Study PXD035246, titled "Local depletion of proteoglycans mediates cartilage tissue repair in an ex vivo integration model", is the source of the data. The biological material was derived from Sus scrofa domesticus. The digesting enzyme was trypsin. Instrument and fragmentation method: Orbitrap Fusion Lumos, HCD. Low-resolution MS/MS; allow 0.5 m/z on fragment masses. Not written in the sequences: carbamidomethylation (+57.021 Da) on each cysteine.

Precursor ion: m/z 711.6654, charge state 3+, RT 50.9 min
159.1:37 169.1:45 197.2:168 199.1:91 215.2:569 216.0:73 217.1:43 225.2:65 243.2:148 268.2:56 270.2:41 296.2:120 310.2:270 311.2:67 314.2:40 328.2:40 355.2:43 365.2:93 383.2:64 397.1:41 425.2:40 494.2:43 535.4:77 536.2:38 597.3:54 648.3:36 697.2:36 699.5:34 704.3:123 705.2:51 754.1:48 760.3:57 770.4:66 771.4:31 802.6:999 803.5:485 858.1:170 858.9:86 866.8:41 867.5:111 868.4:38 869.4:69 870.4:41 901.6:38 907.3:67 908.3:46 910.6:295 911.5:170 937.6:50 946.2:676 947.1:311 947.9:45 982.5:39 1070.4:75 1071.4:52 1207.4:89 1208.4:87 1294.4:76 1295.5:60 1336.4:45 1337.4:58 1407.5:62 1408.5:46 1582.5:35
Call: EIASEPVAEHYFYTADYK
Certainty: 0.99
Theoretical neutral mass: 2131.9739 Da | Bond coverage: 13 of 17 | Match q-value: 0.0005 | Observed mass: 2131.974 Da
Annotated peaks: 215.2 is a2, 243.2 is b2, 296.2 is b3-H2O, 310.2 is y2, 314.2 is b3, 383.2 is b4-H2O, 425.2 is y3, 597.3 is y5, 704.3 is y11²⁺, 760.3 is y6, 802.6 is y13²⁺, 858.1 is y14-H2O²⁺, 866.8 is y14²⁺, 907.3 is y7, 908.3 is y7+i, 910.6 is y15²⁺, 946.2 is y16²⁺, 1070.4 is y8, 1071.4 is y8+i, 1207.4 is y9, 1336.4 is y10, 1407.5 is y11, 1408.5 is y11+i